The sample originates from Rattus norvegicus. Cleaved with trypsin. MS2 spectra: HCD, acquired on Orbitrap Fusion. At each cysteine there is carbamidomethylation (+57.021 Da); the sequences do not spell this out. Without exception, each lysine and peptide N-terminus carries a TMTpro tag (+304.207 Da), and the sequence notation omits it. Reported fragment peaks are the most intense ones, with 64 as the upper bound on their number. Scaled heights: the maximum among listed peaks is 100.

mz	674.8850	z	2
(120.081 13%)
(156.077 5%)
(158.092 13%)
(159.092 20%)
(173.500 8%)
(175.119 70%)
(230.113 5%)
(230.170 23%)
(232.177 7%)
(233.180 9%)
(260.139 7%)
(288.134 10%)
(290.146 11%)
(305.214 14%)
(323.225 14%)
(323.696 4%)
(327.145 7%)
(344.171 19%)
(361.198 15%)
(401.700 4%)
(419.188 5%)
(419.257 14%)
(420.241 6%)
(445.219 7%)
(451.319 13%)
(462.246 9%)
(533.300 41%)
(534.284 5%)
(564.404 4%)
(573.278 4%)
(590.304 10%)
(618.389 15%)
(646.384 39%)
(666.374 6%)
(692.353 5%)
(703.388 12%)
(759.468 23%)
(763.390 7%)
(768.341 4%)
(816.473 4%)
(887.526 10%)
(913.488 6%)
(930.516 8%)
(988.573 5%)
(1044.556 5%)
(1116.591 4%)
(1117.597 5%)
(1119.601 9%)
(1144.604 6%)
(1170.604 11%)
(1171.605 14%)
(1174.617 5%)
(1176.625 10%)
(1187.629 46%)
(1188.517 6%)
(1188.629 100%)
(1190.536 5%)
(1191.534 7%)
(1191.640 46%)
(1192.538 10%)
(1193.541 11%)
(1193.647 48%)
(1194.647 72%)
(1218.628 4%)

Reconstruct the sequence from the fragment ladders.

Neutral precursor mass: 1347.755 Da, from m/z 674.8850 at charge 2+.

In the y series, reading runs from the C-terminus and begins at water plus a proton (19.018):
y1 175.119: +156.101 = R
y2 361.198: +186.079 = W
y3 462.246: +101.048 = T
y4 590.304: +128.058 = Q
y5 703.388: +113.084 = L/I
y6 816.473: +113.085 = L/I
y7 930.516: +114.043 = N
The last y ion falls 418.25 short of MH+, which corresponds to N with the terminal +304.21

b series, N-terminal end first, starting from the mass of a proton (1.007):
b1 419.257: +418.250 = N with the terminal +304.21
b2 533.300: +114.043 = N
b3 646.384: +113.084 = L/I
b4 759.468: +113.084 = L/I
b5 887.526: +128.058 = Q
b6 988.573: +101.047 = T
Going from the last b ion to the whole peptide (MH+ minus water): 342.18 = a mass that would fit R + W

Match = NNIIQTWR, mass (calc.) = 1347.758 Da. The mass differences alone cannot distinguish L from I.

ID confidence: 99%
Annotation: 158.092: y1-NH3 | 159.092: immonium W | 175.119: y1 | 305.214: intact tag | 344.171: y2-NH3 | 361.198: y2 | 419.257: b1 | 445.219: y3-NH3 | 462.246: y3 | 533.300: b2 | 573.278: y4-NH3 | 590.304: y4 | 618.389: a3 | 646.384: b3 | 666.374: parent-NH3++ | 703.388: y5 | 759.468: b4 | 816.473: y6 | 887.526: b5 | 913.488: y7-NH3 | 930.516: y7 | 988.573: b6